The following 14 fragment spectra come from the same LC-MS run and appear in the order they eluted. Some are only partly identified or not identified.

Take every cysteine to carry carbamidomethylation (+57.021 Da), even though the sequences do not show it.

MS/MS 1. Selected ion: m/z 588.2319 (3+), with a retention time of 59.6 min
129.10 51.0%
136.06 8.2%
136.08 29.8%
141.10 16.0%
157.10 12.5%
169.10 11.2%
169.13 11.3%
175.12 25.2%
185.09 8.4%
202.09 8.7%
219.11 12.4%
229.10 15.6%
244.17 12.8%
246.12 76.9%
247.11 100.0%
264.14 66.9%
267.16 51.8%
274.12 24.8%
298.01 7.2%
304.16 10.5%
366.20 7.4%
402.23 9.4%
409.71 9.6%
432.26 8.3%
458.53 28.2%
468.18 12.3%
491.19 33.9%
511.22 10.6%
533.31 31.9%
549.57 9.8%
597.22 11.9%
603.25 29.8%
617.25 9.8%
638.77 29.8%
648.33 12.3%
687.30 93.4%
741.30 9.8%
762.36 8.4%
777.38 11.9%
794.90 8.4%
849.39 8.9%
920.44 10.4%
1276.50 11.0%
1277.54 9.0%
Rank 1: QYPAS(+79.97)DDEEDTKER (confidence 99%)
Fragment matches:
* 175.12 = y1
* 304.16 = y2
* 432.26 = y3
* 533.31 = y4
* 267.16 = y4 2+
* 648.33 = y5
* 777.38 = y6
* 491.19 = y12 3+
* 603.25 = y10-H3PO4 2+
* 638.77 = y11-H3PO4 2+
* 687.30 = y12-H3PO4 2+
* 274.12 = b2-H2O
* 264.14 = a2
* 141.10 = internal PA-CO
* 169.10 = internal PA
* 136.08 = immonium Y

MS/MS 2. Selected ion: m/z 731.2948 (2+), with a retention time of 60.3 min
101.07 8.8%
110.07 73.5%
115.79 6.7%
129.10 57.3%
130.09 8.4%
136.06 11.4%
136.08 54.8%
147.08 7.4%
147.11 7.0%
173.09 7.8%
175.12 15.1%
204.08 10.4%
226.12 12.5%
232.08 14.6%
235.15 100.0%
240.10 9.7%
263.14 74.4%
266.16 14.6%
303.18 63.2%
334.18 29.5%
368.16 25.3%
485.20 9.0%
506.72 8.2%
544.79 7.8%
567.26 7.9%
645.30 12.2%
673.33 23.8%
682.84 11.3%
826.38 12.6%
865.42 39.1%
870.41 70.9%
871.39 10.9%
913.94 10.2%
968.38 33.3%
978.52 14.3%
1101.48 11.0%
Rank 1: YVACPQTS(+79.97)GDQR (confidence 60%); YVACPQT(+79.97)SGDQR (confidence 40%)
Fragment matches (top candidate):
* 175.12 = y1
* 303.18 = y2
* 968.38 = y8
* 263.14 = b2
* 334.18 = b3
* 645.30 = y6-H3PO4
* 870.41 = y8-H3PO4
* 1101.48 = y10-H3PO4
* 235.15 = a2
* 204.08 = internal AC-CO
* 226.12 = internal PQ
* 232.08 = internal AC
* 101.07 = immonium Q
* 136.08 = immonium Y

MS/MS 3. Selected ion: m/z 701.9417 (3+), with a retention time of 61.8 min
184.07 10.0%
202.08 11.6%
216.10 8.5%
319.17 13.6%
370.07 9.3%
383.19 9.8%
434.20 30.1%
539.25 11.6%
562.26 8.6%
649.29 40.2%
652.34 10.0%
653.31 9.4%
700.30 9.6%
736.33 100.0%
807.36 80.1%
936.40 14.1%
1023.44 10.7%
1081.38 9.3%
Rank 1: SDS(+79.97)PGLDSQNSEASSQDSGR (confidence 75%); S(+79.97)DSPGLDSQNSEASSQDSGR (confidence 20%)
Fragment matches (top candidate):
* 319.17 = y3
* 434.20 = y4
* 562.26 = y5
* 649.29 = y6
* 736.33 = y7
* 807.36 = y8
* 936.40 = y9
* 1023.44 = y10
* 370.07 = b3
* 1081.38 = b10
* 539.25 = b6-H3PO4
* 202.08 = internal NS
* 216.10 = internal SQ
* 383.19 = internal PGLD

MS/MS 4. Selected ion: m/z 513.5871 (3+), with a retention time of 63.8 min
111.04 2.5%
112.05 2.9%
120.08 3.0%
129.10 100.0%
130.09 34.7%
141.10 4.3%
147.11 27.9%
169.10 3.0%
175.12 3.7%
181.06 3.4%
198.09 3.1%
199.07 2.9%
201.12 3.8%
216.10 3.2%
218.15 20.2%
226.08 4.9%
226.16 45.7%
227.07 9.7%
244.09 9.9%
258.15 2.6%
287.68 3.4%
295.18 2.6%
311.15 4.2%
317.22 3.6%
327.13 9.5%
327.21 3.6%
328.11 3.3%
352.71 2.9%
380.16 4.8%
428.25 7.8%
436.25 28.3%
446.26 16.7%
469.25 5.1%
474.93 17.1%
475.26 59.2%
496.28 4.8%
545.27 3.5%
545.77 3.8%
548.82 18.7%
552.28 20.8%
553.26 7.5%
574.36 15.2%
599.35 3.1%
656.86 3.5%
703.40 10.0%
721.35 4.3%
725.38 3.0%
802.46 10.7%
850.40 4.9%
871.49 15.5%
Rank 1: QDTPKS(+79.97)VEKEVAK (confidence 99%)
Fragment matches:
* 147.11 = y1
* 218.15 = y2
* 317.22 = y3
* 446.26 = y4
* 574.36 = y5
* 287.68 = y5 2+
* 703.40 = y6
* 802.46 = y7
* 244.09 = b2
* 129.10 = y1-H2O
* 130.09 = y1-NH3
* 201.12 = y2-NH3
* 428.25 = y4-H2O
* 871.49 = y8-H3PO4
* 436.25 = y8-H3PO4 2+
* 548.82 = y10-H3PO4 2+
* 599.35 = y11-H3PO4 2+
* 656.86 = y12-H3PO4 2+
* 226.08 = b2-H2O
* 227.07 = b2-NH3
* 327.13 = b3-H2O
* 328.11 = b3-NH3
* 552.28 = b5-H2O
* 553.26 = b5-NH3
* 216.10 = a2
* 226.16 = internal PK
* 258.15 = internal EK
* 327.21 = internal TPK

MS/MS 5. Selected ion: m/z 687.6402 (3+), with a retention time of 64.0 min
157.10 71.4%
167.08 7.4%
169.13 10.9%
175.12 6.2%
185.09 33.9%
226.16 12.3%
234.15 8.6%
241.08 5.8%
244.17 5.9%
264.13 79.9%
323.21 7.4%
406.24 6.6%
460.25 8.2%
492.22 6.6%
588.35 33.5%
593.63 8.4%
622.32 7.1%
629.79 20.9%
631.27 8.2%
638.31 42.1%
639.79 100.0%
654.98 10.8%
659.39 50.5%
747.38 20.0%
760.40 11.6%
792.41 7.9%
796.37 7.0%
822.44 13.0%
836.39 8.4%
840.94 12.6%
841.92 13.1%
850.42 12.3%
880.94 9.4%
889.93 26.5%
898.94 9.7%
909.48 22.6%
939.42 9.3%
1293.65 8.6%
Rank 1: S(+79.97)PPPKT(+79.97)PSEASYASTRPK (confidence 75%); SPPPKT(+79.97)PS(+79.97)EASYASTRPK (confidence 15%)
Fragment matches (top candidate):
* 244.17 = y2
* 588.35 = y5
* 659.39 = y6
* 822.44 = y7
* 909.48 = y8
* 1293.65 = y12
* 898.94 = y16 2+
* 226.16 = y2-H2O
* 889.93 = y16-H2O 2+
* 167.08 = b2-H3PO4
* 264.13 = b3-H3PO4
* 492.22 = b9-H3PO4 2+
* 654.98 = prec-H3PO4 3+
* 323.21 = internal PPK

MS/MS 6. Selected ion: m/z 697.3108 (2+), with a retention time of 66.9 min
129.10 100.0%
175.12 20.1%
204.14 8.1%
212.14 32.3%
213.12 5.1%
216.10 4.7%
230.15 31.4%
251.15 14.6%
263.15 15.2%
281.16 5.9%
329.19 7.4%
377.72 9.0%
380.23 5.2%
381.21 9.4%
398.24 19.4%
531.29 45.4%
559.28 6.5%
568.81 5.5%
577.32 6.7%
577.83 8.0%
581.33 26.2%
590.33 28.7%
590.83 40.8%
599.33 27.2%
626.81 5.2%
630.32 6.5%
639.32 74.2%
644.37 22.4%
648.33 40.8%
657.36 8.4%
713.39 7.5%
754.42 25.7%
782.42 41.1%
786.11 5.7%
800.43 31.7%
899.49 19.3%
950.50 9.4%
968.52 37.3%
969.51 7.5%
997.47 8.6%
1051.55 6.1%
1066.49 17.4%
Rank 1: KTS(+79.97)VSS(+79.97)LPTSAR (confidence 90%); KTS(+79.97)VS(+79.97)SLPTSAR (confidence 10%)
Fragment matches (top candidate):
* 175.12 = y1
* 531.29 = y5
* 644.37 = y6
* 997.47 = y9
* 230.15 = b2
* 713.39 = y7-H3PO4
* 800.43 = y8-H3PO4
* 899.49 = y9-H3PO4
* 1066.49 = y10-H3PO4
* 212.14 = b2-H2O
* 213.12 = b2-NH3
* 398.24 = b4-H3PO4
* 648.33 = prec-H3PO4 2+

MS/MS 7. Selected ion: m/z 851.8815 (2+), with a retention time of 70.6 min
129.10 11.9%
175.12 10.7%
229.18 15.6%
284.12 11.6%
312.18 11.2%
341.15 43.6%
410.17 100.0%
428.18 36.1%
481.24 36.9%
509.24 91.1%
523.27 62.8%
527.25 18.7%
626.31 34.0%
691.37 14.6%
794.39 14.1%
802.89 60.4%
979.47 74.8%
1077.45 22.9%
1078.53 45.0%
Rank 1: (-17.03)-QTAGSVVSSNVS(+79.97)PNHR (confidence 98%)
Fragment matches:
* 175.12 = y1
* 312.18 = y2
* 523.27 = y4
* 1077.45 = y9
* 284.12 = b3
* 341.15 = b4
* 428.18 = b5
* 527.25 = b6
* 626.31 = b7
* 691.37 = y6-H3PO4
* 979.47 = y9-H3PO4
* 1078.53 = y10-H3PO4
* 410.17 = b5-H2O
* 509.24 = b6-H2O
* 802.89 = prec-H3PO4 2+

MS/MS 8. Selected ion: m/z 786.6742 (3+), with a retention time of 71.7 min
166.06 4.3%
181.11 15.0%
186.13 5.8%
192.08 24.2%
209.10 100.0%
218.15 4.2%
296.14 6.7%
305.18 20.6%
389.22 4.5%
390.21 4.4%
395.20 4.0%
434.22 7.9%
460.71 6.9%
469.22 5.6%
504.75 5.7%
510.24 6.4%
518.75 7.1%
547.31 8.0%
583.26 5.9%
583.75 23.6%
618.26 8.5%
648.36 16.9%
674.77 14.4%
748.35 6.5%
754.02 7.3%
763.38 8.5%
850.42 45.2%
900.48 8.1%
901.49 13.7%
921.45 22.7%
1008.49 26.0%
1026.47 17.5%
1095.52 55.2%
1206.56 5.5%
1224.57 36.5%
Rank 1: AHSTNS(+79.97)KDNVESSASDTLESAK (confidence 55%); AHST(+79.97)NSKDNVESSASDTLESAK (confidence 35%); AHS(+79.97)TNSKDNVESSASDTLESAK (confidence 5%)
Fragment matches (top candidate):
* 218.15 = y2
* 305.18 = y3
* 434.22 = y4
* 547.31 = y5
* 648.36 = y6
* 763.38 = y7
* 850.42 = y8
* 921.45 = y9
* 1008.49 = y10
* 504.75 = y10 2+
* 1095.52 = y11
* 1224.57 = y12
* 209.10 = b2
* 296.14 = b3
* 1206.56 = y12-H2O
* 1026.47 = y20-H3PO4 2+
* 469.22 = b9-H3PO4 2+
* 518.75 = b10-H3PO4 2+
* 583.26 = b11-H3PO4 2+
* 181.11 = a2
* 754.02 = prec-H3PO4 3+

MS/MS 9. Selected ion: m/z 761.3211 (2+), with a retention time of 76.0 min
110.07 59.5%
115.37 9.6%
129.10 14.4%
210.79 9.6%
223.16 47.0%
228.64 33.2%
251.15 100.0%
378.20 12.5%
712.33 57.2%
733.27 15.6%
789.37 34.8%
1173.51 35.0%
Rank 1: HLS(+79.97)WEPANESGSK (confidence 90%)
Fragment matches:
* 378.20 = y4
* 789.37 = y8
* 251.15 = b2
* 733.27 = b5
* 129.10 = y1-H2O
* 1173.51 = y11-H3PO4
* 223.16 = a2
* 712.33 = prec-H3PO4 2+
* 110.07 = immonium H

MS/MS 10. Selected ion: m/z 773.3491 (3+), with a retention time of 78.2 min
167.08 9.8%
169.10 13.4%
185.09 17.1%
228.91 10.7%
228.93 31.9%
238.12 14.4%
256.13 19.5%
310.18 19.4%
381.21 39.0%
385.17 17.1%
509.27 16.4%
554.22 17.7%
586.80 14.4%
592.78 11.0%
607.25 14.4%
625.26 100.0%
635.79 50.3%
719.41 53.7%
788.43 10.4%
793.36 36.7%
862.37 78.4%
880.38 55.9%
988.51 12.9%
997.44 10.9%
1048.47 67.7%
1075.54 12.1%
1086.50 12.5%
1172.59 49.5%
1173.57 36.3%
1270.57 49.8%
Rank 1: VDSHDAPASPAPSAES(+79.97)PIQAYK (confidence 99%)
Fragment matches:
* 310.18 = y2
* 381.21 = y3
* 509.27 = y4
* 719.41 = y6
* 1086.50 = y9
* 1270.57 = y11
* 635.79 = y11 2+
* 554.22 = b5
* 625.26 = b6
* 793.36 = b8
* 880.38 = b9
* 1048.47 = b11
* 788.43 = y7-H3PO4
* 997.44 = y8-H2O
* 988.51 = y9-H3PO4
* 1075.54 = y10-H3PO4
* 1172.59 = y11-H3PO4
* 586.80 = y11-H3PO4 2+
* 607.25 = b6-H2O
* 862.37 = b9-H2O
* 167.08 = internal SP-H2O
* 169.10 = internal AP
* 185.09 = internal SP
* 238.12 = internal PAS-H2O
* 256.13 = internal PAS
* 385.17 = internal PSAE

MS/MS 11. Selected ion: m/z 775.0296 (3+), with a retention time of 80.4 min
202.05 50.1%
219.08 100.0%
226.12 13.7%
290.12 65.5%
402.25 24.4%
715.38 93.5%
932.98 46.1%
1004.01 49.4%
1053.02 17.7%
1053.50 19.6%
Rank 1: AM(+15.99)AATGPVQEEGRIT(+79.97)PTDINR (confidence 75%); AM(+15.99)AAT(+79.97)GPVQEEGRITPTDINR (confidence 10%)
Fragment matches (top candidate):
* 402.25 = y3
* 715.38 = y6
* 1053.02 = y19 2+
* 219.08 = b2
* 290.12 = b3
* 932.98 = y17-H3PO4 2+
* 1004.01 = y19-H3PO4 2+
* 226.12 = b3-CH4SO

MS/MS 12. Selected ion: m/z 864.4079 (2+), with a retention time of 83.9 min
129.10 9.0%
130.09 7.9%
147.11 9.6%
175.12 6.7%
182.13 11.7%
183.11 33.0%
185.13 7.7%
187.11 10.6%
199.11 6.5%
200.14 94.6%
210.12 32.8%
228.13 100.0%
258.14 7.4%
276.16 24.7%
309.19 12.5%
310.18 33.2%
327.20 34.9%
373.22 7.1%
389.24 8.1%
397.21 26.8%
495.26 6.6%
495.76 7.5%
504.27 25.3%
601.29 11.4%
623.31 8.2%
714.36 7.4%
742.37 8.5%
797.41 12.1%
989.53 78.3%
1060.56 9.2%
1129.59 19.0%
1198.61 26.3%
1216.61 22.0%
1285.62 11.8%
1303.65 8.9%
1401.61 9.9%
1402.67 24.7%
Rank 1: QVVSSS(+79.97)APTSSIDIEK (confidence 90%); QVVSS(+79.97)SAPTSSIDIEK (confidence 10%)
Fragment matches (top candidate):
* 147.11 = y1
* 276.16 = y2
* 389.24 = y3
* 504.27 = y4
* 989.53 = y9
* 495.26 = y9 2+
* 1060.56 = y10
* 1401.61 = y13
* 228.13 = b2
* 327.20 = b3
* 129.10 = y1-H2O
* 130.09 = y1-NH3
* 258.14 = y2-H2O
* 1129.59 = y11-H3PO4
* 1216.61 = y12-H3PO4
* 1303.65 = y13-H3PO4
* 210.12 = b2-H2O
* 309.19 = b3-H2O
* 310.18 = b3-NH3
* 397.21 = b4-NH3
* 200.14 = a2
* 187.11 = internal VS
* 199.11 = internal PT
* 601.29 = internal PTSSID
* 495.76 = y9 2+ iso1

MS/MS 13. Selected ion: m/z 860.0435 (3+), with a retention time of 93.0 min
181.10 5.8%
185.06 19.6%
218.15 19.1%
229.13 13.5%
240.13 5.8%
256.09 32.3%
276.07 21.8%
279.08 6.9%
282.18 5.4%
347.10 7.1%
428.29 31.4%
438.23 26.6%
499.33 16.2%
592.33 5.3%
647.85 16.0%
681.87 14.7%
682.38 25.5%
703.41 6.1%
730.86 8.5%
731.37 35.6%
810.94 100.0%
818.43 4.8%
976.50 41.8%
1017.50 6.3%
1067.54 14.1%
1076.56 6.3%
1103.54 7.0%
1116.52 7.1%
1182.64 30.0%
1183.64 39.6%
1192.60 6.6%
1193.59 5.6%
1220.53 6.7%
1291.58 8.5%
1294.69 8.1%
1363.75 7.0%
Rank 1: DCATGTDRVS(+79.97)VTCVGTDTQDIVK (confidence 25%); DCATGTDRVSVT(+79.97)CVGTDTQDIVK (confidence 15%); DCATGT(+79.97)DRVSVTCVGTDTQDIVK (confidence 10%); DCAT(+79.97)GTDRVSVTCVGTDTQDIVK (confidence 5%)
Fragment matches (top candidate):
* 703.41 = y6
* 818.43 = y7
* 976.50 = y9
* 1116.52 = y20 2+
* 276.07 = b2
* 347.10 = b3
* 1067.54 = y20-H3PO4 2+

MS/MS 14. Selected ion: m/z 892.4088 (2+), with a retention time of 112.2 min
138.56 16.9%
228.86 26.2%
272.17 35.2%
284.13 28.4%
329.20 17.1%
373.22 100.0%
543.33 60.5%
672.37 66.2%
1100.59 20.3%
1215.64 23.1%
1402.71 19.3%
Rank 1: S(+79.97)VDSTNSDLLEAVTPR (confidence 80%); SVDS(+79.97)TNSDLLEAVTPR (confidence 5%)
Fragment matches (top candidate):
* 272.17 = y2
* 373.22 = y3
* 543.33 = y5
* 672.37 = y6
* 1402.71 = y13
* 284.13 = b3-H3PO4

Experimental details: The sample was prepared from Caenorhabditis elegans. Experimental condition: material: whole animals, neuronal proteins labelled by TurboID; genotype: pan-neuronal pkc-1(A160E) gain of function; pan-neuronal TurboID; time: young adult; extract: streptavidin-enriched proteins, phosphopeptides. For digestion, trypsin was used. Spectra were acquired by HCD fragmentation; the instrument was Q Exactive HF.